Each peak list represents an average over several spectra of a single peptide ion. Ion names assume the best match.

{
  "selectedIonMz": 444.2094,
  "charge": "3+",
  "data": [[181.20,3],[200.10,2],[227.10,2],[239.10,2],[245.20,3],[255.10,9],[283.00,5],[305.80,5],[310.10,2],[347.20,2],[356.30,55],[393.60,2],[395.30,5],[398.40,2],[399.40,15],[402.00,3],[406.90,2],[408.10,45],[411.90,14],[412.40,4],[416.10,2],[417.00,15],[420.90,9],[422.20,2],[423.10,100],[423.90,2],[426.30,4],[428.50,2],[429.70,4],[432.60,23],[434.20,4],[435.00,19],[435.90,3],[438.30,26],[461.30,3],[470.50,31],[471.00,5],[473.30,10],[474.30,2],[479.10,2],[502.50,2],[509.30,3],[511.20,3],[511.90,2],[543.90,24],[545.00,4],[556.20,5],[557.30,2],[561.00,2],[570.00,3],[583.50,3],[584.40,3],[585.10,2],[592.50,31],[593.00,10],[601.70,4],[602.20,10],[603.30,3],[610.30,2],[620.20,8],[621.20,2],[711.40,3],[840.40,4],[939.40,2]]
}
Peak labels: 310.10 -> y2 +YK, 473.30 -> y3 +Y, 610.30 -> y4 +H, 305.80 -> y4^2, 711.40 -> y5 +T, 356.30 -> y5^2, 470.50 -> y7^2 +VE, 543.90 -> y8^2 +F, 592.50 -> y9^2 +P, 245.20 -> b2 +M(ox)P, 620.20 -> b5 +FVE, 429.70 -> b7^2 +TH, 511.20 -> b8^2 +Y, 593.00 -> b9^2 +Y, 411.90 -> y6-18^2, 602.20 -> b5-18, 420.90 -> y6^2 or b7-18^2, 438.30 -> precursor-18^3, 474.30 -> y3 M+1, 603.30 -> b5-18 M+1, 621.20 -> b5 M+1
Interpretation: M(ox)PFVETHYYK
Confidence in the match: near certain, 99%
Close rivals: none
Formula: C63H87N13O17S
Intensity explained: 44%
Bond coverage: 8 of 9
Protein: Probable aminomethyltransferase, mitochondrial (gcv1, O14110)
Organism: Schizosaccharomyces pombe

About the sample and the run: The sample comes from Schizosaccharomyces pombe. MS/MS fragmentation: CID. Fragment masses are of low resolution, good to about 0.5 m/z.